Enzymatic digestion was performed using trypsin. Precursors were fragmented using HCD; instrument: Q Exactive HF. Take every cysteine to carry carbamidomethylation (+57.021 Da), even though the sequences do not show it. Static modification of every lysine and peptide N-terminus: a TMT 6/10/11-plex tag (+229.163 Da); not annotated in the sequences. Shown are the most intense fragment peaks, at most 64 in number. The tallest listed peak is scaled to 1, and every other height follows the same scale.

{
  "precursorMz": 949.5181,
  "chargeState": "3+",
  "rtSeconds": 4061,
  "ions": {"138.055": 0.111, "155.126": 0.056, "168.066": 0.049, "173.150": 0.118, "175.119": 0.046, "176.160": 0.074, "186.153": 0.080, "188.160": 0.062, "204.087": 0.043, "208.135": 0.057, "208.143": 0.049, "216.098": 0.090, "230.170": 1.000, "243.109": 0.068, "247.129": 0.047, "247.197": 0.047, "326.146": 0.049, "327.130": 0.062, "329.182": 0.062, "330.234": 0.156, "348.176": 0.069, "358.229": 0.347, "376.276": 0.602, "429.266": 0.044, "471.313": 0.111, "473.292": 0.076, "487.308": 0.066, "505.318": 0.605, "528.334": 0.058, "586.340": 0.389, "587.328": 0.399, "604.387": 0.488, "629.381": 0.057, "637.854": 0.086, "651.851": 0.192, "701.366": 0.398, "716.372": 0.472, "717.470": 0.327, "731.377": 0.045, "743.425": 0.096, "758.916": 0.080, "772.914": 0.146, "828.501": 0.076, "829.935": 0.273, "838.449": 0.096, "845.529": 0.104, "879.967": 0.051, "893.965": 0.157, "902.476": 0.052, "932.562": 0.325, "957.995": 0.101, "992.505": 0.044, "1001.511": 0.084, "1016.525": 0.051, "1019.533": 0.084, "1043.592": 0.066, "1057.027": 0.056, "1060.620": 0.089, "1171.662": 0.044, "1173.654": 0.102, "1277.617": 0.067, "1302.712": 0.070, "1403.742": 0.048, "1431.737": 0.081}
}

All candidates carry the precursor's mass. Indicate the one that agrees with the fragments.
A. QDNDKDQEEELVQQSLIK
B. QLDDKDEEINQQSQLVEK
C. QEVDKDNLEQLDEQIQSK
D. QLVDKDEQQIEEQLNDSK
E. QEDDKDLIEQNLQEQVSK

Answer: B
b and y ions matched to peaks: 6 for A, 21 for B, 6 for C, 3 for D and 9 for E.

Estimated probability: 0.99
Marked peaks: [(376.276, "y1"), (505.318, "y2"), (604.387, "y3"), (717.470, "y4"), (845.529, "y5"), (932.562, "y6"), (1060.620, "y7"), (358.229, "b1"), (471.313, "b2"), (586.340, "b3"), (701.366, "b4"), (1173.654, "b6"), (587.328, "b6++"), (651.851, "b7++"), (1431.737, "b8"), (716.372, "b8++"), (772.914, "b9++"), (829.935, "b10++"), (893.965, "b11++"), (957.995, "b12++"), (1001.511, "b13++"), (487.308, "y2-H2O"), (828.501, "y5-NH3"), (1043.592, "y7-NH3"), (1171.662, "y8-NH3"), (992.505, "b13-H2O++"), (1057.027, "b14-NH3++"), (330.234, "a1"), (1403.742, "a8"), (216.098, "int(QS)"), (243.109, "int(NQ)"), (329.182, "int(SQL)"), (473.292, "int(DK)"), (731.377, "int(KDEE)"), (230.170, "tag ion")]